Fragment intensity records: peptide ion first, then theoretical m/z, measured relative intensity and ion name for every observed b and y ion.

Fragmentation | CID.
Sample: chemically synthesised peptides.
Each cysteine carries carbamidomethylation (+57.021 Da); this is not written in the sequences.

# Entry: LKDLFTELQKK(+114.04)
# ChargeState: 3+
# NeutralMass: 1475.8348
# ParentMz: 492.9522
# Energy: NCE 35
#1 [195.129, 1%] = y2^2+
#2 [242.186, 15%] = b2
#3 [259.158, 5%] = y3^2+
#4 [261.156, 14%] = y1
#5 [309.186, 2%] = b5^2+
#6 [315.700, 37%] = y4^2+
#7 [357.213, 9%] = b3
#8 [359.710, 8%] = b6^2+
#9 [380.222, 7%] = y5^2+
#10 [389.251, 49%] = y2
#11 [424.232, 25%] = b7^2+
#12 [430.745, 39%] = y6^2+
#13 [470.297, 23%] = b4
#14 [480.774, 81%] = b8^2+
#15 [504.280, 18%] = y7^2+
#16 [517.309, 100%] = y3
#17 [544.803, 25%] = b9^2+
#18 [560.822, 6%] = y8^2+
#19 [608.850, 18%] = b10^2+
#20 [617.366, 31%] = b5
#21 [618.335, 49%] = y9^2+
#22 [630.393, 62%] = y4
#23 [682.383, 78%] = y10^2+
#24 [718.413, 16%] = b6
#25 [759.436, 19%] = y5
#26 [847.456, 40%] = b7
#27 [860.484, 5%] = y6
#28 [960.540, 5%] = b8

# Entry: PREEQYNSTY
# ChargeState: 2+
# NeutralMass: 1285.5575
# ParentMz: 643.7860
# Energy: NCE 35
#1 [182.081, 5%] = y1
#2 [254.161, 20%] = b2
#3 [283.129, 45%] = y2
#4 [370.161, 16%] = y3
#5 [383.204, 9%] = b3
#6 [402.188, 4%] = b6^2+
#7 [459.209, 31%] = b7^2+
#8 [484.204, 15%] = y4
#9 [502.725, 25%] = b8^2+
#10 [512.246, 71%] = b4
#11 [553.249, 87%] = b9^2+
#12 [640.305, 2%] = b5
#13 [775.326, 13%] = y6
#14 [803.368, 67%] = b6
#15 [904.368, 4%] = y7
#16 [917.411, 100%] = b7
#17 [1004.443, 51%] = b8
#18 [1033.411, 4%] = y8
#19 [1105.491, 22%] = b9

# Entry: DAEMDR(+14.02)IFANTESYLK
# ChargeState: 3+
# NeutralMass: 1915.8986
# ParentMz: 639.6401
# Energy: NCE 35
#1 [187.071, 7%] = b2
#2 [255.650, 1%] = y4^2+
#3 [260.197, 4%] = y2
#4 [316.114, 20%] = b3
#5 [366.653, 7%] = b6^2+
#6 [370.695, 6%] = y6^2+
#7 [423.260, 23%] = y3
#8 [427.716, 9%] = y7^2+
#9 [447.154, 8%] = b4
#10 [463.235, 10%] = y8^2+
#11 [496.729, 76%] = b8^2+
#12 [510.292, 21%] = y4
#13 [532.247, 89%] = b9^2+
#14 [536.769, 23%] = y9^2+
#15 [562.181, 13%] = b5
#16 [589.269, 25%] = b10^2+
#17 [593.311, 15%] = y10^2+
#18 [678.370, 8%] = y11^2+
#19 [704.314, 10%] = b12^2+
#20 [732.298, 19%] = b6
#21 [735.883, 38%] = y12^2+
#22 [740.383, 24%] = y6
#23 [747.830, 6%] = b13^2+
#24 [801.403, 81%] = y13^2+
#25 [829.362, 9%] = b14^2+
#26 [845.382, 58%] = b7
#27 [854.425, 49%] = y7
#28 [865.925, 100%] = y14^2+
#29 [885.904, 20%] = b15^2+
#30 [901.443, 1%] = y15^2+
#31 [925.463, 44%] = y8
#32 [992.451, 18%] = b8
#33 [1063.488, 16%] = b9
#34 [1072.531, 17%] = y9
#35 [1177.531, 2%] = b10

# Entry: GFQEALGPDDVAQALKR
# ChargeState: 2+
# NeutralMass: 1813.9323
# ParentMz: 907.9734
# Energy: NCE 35
#1 [303.214, 1%] = y2
#2 [333.156, 1%] = b3
#3 [416.298, 2%] = y3
#4 [462.198, 2%] = b4
#5 [487.335, 4%] = y4
#6 [533.235, 8%] = b5
#7 [556.807, 2%] = y10^2+
#8 [585.317, 4%] = y11^2+
#9 [615.394, 5%] = y5
#10 [641.859, 5%] = y12^2+
#11 [646.320, 10%] = b6
#12 [677.378, 9%] = y13^2+
#13 [686.431, 11%] = y6
#14 [703.341, 7%] = b7
#15 [741.899, 3%] = y14^2+
#16 [785.499, 21%] = y7
#17 [800.394, 1%] = b8
#18 [805.928, 5%] = y15^2+
#19 [879.463, 3%] = y16^2+
#20 [900.526, 12%] = y8
#21 [1015.553, 2%] = y9
#22 [1030.448, 3%] = b10
#23 [1112.606, 49%] = y10
#24 [1129.516, 2%] = b11
#25 [1169.627, 100%] = y11
#26 [1200.553, 2%] = b12
#27 [1282.711, 26%] = y12
#28 [1328.612, 2%] = b13
#29 [1353.749, 9%] = y13
#30 [1399.649, 2%] = b14
#31 [1482.791, 3%] = y14
#32 [1512.733, 3%] = b15
#33 [1640.828, 3%] = b16

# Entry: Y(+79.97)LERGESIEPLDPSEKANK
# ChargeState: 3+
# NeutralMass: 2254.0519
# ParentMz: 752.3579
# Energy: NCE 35
#1 [261.156, 2%] = y2
#2 [295.169, 1%] = y5^2+
#3 [332.193, 4%] = y3
#4 [338.685, 3%] = y6^2+
#5 [357.121, 3%] = b2
#6 [387.211, 39%] = y7^2+
#7 [414.668, 2%] = b6^2+
#8 [444.725, 8%] = y8^2+
#9 [458.184, 5%] = b7^2+
#10 [460.288, 7%] = y4
#11 [486.164, 3%] = b3
#12 [501.267, 5%] = y9^2+
#13 [514.726, 4%] = b8^2+
#14 [549.793, 71%] = y10^2+
#15 [579.247, 7%] = b9^2+
#16 [589.330, 7%] = y5
#17 [614.314, 11%] = y11^2+
#18 [627.774, 12%] = b10^2+
#19 [642.265, 6%] = b4
#20 [670.856, 10%] = y12^2+
#21 [676.362, 12%] = y6
#22 [684.316, 9%] = b11^2+
#23 [699.286, 15%] = b5
#24 [714.372, 18%] = y13^2+
#25 [741.829, 6%] = b12^2+
#26 [773.415, 69%] = y7
#27 [778.894, 2%] = y14^2+
#28 [790.356, 4%] = b13^2+
#29 [807.404, 4%] = y15^2+
#30 [828.329, 13%] = b6
#31 [833.872, 5%] = b14^2+
#32 [885.455, 4%] = y16^2+
#33 [888.442, 33%] = y8
#34 [898.393, 10%] = b15^2+
#35 [915.361, 16%] = b7
#36 [949.976, 4%] = y17^2+
#37 [962.440, 4%] = b16^2+
#38 [997.959, 13%] = b17^2+
#39 [1001.526, 11%] = y9
#40 [1006.518, 8%] = y18^2+
#41 [1028.445, 16%] = b8
#42 [1054.980, 16%] = b18^2+
#43 [1098.579, 46%] = y10
#44 [1157.487, 100%] = b9
#45 [1227.622, 5%] = y11
#46 [1254.540, 2%] = b10
#47 [1367.624, 3%] = b11
#48 [1482.651, 23%] = b12

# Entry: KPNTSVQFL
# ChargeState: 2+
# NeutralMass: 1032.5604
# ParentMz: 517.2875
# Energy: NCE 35
#1 [226.155, 2%] = b2
#2 [279.170, 67%] = y2
#3 [378.206, 6%] = b7^2+
#4 [407.229, 9%] = y3
#5 [441.246, 5%] = b4
#6 [451.740, 50%] = b8^2+
#7 [528.278, 3%] = b5
#8 [593.329, 2%] = y5
#9 [627.346, 22%] = b6
#10 [755.405, 100%] = b7
#11 [808.420, 2%] = y7
#12 [902.473, 23%] = b8

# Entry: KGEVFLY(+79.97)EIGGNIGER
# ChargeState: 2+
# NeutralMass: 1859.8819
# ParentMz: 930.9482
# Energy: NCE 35
#1 [304.162, 3%] = y2
#2 [315.166, 5%] = b3
#3 [361.183, 14%] = y3
#4 [408.222, 1%] = y8^2+
#5 [414.235, 22%] = b4
#6 [472.743, 2%] = y9^2+
#7 [474.267, 11%] = y4
#8 [561.303, 19%] = b5
#9 [588.310, 11%] = y5
#10 [594.258, 1%] = y10^2+
#11 [608.786, 2%] = b10^2+
#12 [637.297, 4%] = b11^2+
#13 [645.331, 36%] = y6
#14 [650.800, 1%] = y11^2+
#15 [674.387, 23%] = b6
#16 [694.318, 3%] = b12^2+
#17 [702.353, 100%] = y7
#18 [724.334, 6%] = y12^2+
#19 [750.860, 5%] = b13^2+
#20 [773.869, 3%] = y13^2+
#21 [779.371, 2%] = b14^2+
#22 [815.437, 48%] = y8
#23 [838.390, 8%] = y14^2+
#24 [843.892, 3%] = b15^2+
#25 [917.417, 20%] = b7
#26 [944.480, 35%] = y9
#27 [1046.459, 20%] = b8
#28 [1159.543, 46%] = b9
#29 [1187.509, 59%] = y10
#30 [1216.565, 22%] = b10
#31 [1273.586, 7%] = b11
#32 [1300.593, 64%] = y11
#33 [1387.629, 6%] = b12
#34 [1447.662, 72%] = y12
#35 [1500.713, 15%] = b13
#36 [1546.730, 16%] = y13
#37 [1557.735, 5%] = b14
#38 [1675.773, 1%] = y14
#39 [1686.777, 12%] = b15
#40 [1732.794, 7%] = y15

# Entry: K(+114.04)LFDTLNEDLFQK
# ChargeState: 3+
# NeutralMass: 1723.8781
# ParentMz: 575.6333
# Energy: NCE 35
#1 [275.171, 7%] = y2
#2 [356.229, 12%] = b2
#3 [360.190, 7%] = b5^2+
#4 [390.200, 4%] = y6^2+
#5 [416.732, 34%] = b6^2+
#6 [422.240, 35%] = y3
#7 [447.222, 100%] = y7^2+
#8 [473.753, 22%] = b7^2+
#9 [503.298, 13%] = b3
#10 [535.324, 18%] = y4
#11 [538.275, 28%] = b8^2+
#12 [554.288, 5%] = y9^2+
#13 [595.788, 8%] = b9^2+
#14 [611.801, 5%] = y10^2+
#15 [618.325, 8%] = b4
#16 [650.351, 50%] = y5
#17 [652.330, 12%] = b10^2+
#18 [685.335, 12%] = y11^2+
#19 [719.372, 45%] = b5
#20 [725.864, 14%] = b11^2+
#21 [779.393, 36%] = y6
#22 [789.894, 24%] = b12^2+
#23 [832.456, 55%] = b6
#24 [893.436, 73%] = y7
#25 [946.499, 5%] = b7